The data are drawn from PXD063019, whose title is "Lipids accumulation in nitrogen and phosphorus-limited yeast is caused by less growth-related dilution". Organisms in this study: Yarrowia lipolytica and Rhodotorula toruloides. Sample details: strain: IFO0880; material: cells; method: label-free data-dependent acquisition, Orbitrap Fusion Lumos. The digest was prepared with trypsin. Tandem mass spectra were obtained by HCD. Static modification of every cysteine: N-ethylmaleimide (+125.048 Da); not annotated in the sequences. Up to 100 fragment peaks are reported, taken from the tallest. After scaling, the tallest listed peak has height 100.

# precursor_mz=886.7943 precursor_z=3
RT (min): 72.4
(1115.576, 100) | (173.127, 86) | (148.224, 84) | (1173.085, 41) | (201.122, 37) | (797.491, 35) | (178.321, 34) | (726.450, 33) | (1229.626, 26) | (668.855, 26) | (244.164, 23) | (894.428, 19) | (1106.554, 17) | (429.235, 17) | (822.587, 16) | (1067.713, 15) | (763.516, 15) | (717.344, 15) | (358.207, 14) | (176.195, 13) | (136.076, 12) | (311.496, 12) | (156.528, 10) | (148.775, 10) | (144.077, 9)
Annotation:
- a2, 173.127
- b2, 201.122
- y2, 244.164
- y3, 358.207
- b4, 429.235
- y13++, 668.855
- y7, 726.450
- y8, 797.491
- y22-H2O++, 1106.554
- y22++, 1115.576
- y23++, 1173.085
- y24++, 1229.626
Leading candidate: SILDPAGTTHTDLPADQQAAALLNPK (90%)
PTMs: none
Chemical formula: C115H188N32O40
Monoisotopic mass: 2657.3661 Da
Error: -1.9 ppm
Bonds covered: 8 of 25
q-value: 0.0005